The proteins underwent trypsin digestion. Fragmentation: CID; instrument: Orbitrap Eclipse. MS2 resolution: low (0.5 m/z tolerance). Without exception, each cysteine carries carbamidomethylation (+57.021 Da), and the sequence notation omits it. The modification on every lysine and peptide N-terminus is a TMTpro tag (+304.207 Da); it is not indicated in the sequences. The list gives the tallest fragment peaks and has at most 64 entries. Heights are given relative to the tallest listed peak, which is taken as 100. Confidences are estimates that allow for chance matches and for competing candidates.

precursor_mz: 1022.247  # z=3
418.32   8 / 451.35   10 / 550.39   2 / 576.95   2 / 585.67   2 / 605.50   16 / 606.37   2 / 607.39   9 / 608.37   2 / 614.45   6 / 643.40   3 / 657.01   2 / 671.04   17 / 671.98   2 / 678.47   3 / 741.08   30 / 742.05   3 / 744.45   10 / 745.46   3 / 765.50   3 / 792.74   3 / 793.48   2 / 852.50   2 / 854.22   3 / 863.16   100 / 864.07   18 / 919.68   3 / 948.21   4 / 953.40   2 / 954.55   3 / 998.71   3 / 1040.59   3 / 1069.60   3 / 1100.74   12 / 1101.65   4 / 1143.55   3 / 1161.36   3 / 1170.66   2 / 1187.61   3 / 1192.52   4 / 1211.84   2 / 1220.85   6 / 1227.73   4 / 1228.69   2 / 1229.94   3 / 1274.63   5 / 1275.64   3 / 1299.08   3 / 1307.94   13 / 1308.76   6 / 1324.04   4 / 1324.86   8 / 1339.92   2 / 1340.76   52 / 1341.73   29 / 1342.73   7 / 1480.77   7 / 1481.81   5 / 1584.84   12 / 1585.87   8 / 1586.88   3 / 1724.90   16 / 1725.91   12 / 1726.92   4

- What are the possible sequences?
  LPQTPLDTGIPFPPVFSTSSAGVK
Certainty: 0.99
Other possibilities: nothing close

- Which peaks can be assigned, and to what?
  y1 = 451.35, y2 = 550.39, y3 = 607.39, y4 = 678.47, y5 = 765.50, y6 = 852.50, y7 = 953.40, y8 = 1040.59, y9 = 1187.61, y12 = 1480.77, y12²⁺ = 741.08, y14 = 1724.90, y14²⁺ = 863.16, y15²⁺ = 919.68, y16²⁺ = 948.21, y17²⁺ = 998.71, y20²⁺ = 1161.36, y21²⁺ = 1211.84, b1 = 418.32, b3 = 643.40, b4 = 744.45, b6 = 954.55, b7 = 1069.60, b9 = 1227.73, b10 = 1340.76, b10²⁺ = 671.04, b12 = 1584.84, b23²⁺ = 1307.94, y3 13C = 608.37, b4 13C = 745.46, b9 13C = 1228.69, b10 13C = 1341.73, y12 13C = 1481.81, b12 13C = 1585.87, y14 13C = 1725.91

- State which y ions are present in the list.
  y1, y2, y3, y4, y5, y6, y7, y8, y9, y12, y14, y15, y16, y17, y20 and y21.

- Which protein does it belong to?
  Lysine-specific demethylase 3B (KDM3B, Q7LBC6), residues 1304 to 1327.

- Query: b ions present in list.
  b1, b3, b4, b6, b7, b9, b10, b12 and b23.